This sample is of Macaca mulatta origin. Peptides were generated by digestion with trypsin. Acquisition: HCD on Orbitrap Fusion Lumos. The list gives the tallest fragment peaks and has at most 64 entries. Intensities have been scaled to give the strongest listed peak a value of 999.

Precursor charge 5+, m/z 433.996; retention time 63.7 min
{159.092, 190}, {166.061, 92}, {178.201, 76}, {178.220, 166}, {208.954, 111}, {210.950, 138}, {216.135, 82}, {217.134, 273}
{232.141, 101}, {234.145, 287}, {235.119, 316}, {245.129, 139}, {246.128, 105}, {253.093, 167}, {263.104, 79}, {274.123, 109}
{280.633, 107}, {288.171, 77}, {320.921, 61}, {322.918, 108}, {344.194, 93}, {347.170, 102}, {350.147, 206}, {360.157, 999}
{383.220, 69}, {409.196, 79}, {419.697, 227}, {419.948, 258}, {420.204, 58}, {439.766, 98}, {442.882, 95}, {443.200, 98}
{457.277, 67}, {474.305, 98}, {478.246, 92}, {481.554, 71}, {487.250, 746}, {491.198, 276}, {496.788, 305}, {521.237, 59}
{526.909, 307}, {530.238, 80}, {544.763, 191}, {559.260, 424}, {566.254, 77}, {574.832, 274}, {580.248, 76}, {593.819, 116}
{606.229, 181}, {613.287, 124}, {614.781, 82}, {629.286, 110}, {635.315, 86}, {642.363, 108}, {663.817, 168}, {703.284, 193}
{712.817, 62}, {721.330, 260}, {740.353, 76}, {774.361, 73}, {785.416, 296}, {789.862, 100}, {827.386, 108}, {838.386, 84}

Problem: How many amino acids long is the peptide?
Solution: A total of 17 residues.

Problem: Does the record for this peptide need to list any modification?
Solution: No modifications to list.

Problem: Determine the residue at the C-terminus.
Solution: Lysine, symbol K.

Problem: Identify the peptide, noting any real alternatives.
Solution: MPFDPHDTHDSRFYWSK
Probability correct: 99%
Not ruled out: none

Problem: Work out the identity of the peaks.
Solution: 234.145 -> y2, 487.250 -> y7++, 544.763 -> y8++, 613.287 -> y9++, 409.196 -> y9+++, 663.817 -> y10++, 442.882 -> y10+++, 721.330 -> y11++, 789.862 -> y12++, 526.909 -> y12+++, 838.386 -> y13++, 559.260 -> y13+++, 491.198 -> b4, 360.157 -> b9+++, 216.135 -> y2-H2O, 478.246 -> y7-H2O++, 712.817 -> y11-NH3++, 217.134 -> internal PF-CO, 235.119 -> internal PH, 245.129 -> internal PF, 253.093 -> internal HD, 263.104 -> internal FD, 350.147 -> internal DPH, 703.284 -> internal PHDTHD, 159.092 -> imm. W

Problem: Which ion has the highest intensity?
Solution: At m/z 360.157 the ion is b9+++, which denotes the first 9 residues (MPFDPHDTH), charge 3+.

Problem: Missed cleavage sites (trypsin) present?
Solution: 1 missed: after R12.

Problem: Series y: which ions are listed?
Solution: y2, y7, y8, y9, y10, y11, y12 and y13.

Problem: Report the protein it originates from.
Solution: Serpin domain-containing protein (EGK_18506, A0A5K1UMZ5), residues 244 to 260; it is shared, with other genes numbering 1.